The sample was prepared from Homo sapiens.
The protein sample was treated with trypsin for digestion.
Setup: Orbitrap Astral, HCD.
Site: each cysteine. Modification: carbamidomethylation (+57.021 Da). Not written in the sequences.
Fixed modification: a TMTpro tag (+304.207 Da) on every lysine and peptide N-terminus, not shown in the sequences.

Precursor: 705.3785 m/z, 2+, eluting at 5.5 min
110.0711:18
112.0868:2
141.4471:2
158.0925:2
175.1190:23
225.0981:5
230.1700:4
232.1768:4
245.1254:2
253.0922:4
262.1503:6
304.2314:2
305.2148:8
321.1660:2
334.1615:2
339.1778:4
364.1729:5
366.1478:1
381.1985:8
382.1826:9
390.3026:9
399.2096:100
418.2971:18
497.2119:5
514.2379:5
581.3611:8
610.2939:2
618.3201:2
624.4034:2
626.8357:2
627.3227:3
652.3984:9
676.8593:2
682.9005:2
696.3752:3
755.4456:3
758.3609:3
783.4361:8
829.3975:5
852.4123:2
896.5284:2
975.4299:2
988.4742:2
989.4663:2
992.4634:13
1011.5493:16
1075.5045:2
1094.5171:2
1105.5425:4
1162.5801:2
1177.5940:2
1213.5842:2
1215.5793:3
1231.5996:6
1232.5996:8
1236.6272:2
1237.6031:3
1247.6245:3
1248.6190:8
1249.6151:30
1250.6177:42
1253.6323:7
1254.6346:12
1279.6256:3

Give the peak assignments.
175.1190 y1 +R
262.1503 y2 +S
399.2096 y3 +H
514.2379 y4 +D
627.3227 y5 +L
758.3609 y6 +M
829.3975 y7 +A
992.4634 y8 +Y
418.2971 b1 +L
581.3611 b2 +Y
652.3984 b3 +A
783.4361 b4 +M
896.5284 b5 +L
1011.5493 b6 +D
618.3201 b8^2 +HS
158.0925 y1-17
245.1254 y2-17
381.1985 y3-18
382.1826 y3-17
497.2119 y4-17
610.2939 y5-17
975.4299 y8-17
390.3026 a1
624.4034 a3
755.4456 a4
696.3752 precursor-18^2
225.0981 internal-HS
253.0922 internal-DH
366.1478 internal-YAM
110.0711 Imm-H
112.0868 Imm-R-17
305.2148 whole tag

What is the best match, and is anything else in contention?
LYAMLDHSR
P(correct): 99%

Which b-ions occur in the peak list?
b1, b2, b3, b4, b5, b6 and b8.